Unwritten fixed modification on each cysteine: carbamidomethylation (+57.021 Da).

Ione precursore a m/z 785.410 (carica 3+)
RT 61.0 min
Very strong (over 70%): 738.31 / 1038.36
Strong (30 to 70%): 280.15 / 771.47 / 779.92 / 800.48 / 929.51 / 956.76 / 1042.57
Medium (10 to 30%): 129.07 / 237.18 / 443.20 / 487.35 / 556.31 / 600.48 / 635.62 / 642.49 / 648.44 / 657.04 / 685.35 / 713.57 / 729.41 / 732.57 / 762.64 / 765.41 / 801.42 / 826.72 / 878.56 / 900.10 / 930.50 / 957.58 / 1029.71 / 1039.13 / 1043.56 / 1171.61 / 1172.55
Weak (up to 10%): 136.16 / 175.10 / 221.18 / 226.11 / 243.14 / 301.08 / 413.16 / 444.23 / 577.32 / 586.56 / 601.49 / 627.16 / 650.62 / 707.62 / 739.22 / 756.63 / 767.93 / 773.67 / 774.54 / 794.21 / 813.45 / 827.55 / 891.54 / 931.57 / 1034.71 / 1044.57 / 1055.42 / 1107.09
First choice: (+43.01)-VHYLEQQNKEIEAEIQALR, probability 70%; else something else, probability 30%
Explained peaks:
136.16: imm. Y
175.10: y1
280.15: b2
443.20: b3
487.35: y4
556.31: b4
577.32: y10-H2O(2+)
586.56: y10(2+)
600.48: y5
601.49: y5 M+1
650.62: y11(2+)
657.04: b10(2+)
685.35: b5
707.62: y12(2+)
713.57: b11(2+)
729.41: y6
738.31: y18(3+)
771.47: y13(2+)
800.48: y7
801.42: y7 M+1
813.45: b6 or b13(2+)
900.10: y15(2+)
929.51: y8
930.50: y8 M+1
956.76: y16(2+)
1038.36: y17(2+)
1042.57: y9
1043.56: y9 M+1
1055.42: b8
1171.61: y10
1172.55: y10 M+1

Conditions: The biological material was derived from Mus musculus. Protease for the digest: trypsin. Spectra were acquired by HCD fragmentation; the instrument was Orbitrap Fusion ETD. Fragments were measured at unit resolution, so match them within 0.5 m/z.